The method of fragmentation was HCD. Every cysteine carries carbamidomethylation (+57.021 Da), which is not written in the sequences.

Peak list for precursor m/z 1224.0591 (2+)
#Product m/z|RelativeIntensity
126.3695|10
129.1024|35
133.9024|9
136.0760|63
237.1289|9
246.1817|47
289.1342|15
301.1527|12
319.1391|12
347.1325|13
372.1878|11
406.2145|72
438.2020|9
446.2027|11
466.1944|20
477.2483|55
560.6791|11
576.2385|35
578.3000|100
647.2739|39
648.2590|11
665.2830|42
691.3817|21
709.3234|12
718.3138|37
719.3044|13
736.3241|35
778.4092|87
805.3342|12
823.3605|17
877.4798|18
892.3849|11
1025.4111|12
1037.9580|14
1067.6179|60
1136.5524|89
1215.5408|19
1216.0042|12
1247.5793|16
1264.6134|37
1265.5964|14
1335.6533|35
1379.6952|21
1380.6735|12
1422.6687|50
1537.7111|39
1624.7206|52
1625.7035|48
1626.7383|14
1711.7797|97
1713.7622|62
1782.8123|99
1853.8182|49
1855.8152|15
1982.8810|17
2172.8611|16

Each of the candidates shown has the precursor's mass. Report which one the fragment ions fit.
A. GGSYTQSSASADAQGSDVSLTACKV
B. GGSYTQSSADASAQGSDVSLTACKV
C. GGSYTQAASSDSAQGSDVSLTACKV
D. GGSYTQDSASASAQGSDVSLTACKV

Option C. b and y ions matched in the spectrum: 12 for A, 14 for B, 21 for C and 14 for D.

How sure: secure, 99%
Labelled peaks: y5 578.3000; y18 1782.8123; y17 1711.7797; y11 1136.5524; y7 778.4092; y3 406.2145; Imm-Y 136.0760; y4 477.2483; y16 1624.7206; y14 1422.6687; y19 1853.8182; y2 246.1817; b7 665.2830; b7-H2O 647.2739; y15 1537.7111; b8-H2O 718.3138; y12 1264.6134; y13 1335.6533; b6-H2O 576.2385; b8 736.3241; y6 691.3817; b5 466.1944; precursor-NH3++ 1215.5408; y8 877.4798; b9 823.3605; y12-NH3 1247.5793; internal-CK 289.1342; b4-H2O 347.1325; b8-NH3 719.3044; b9-H2O 805.3342; b11 1025.4111; internal-TQAA 372.1878; b7-NH3 648.2590; internal-LTAC 446.2027; b10-H2O 892.3849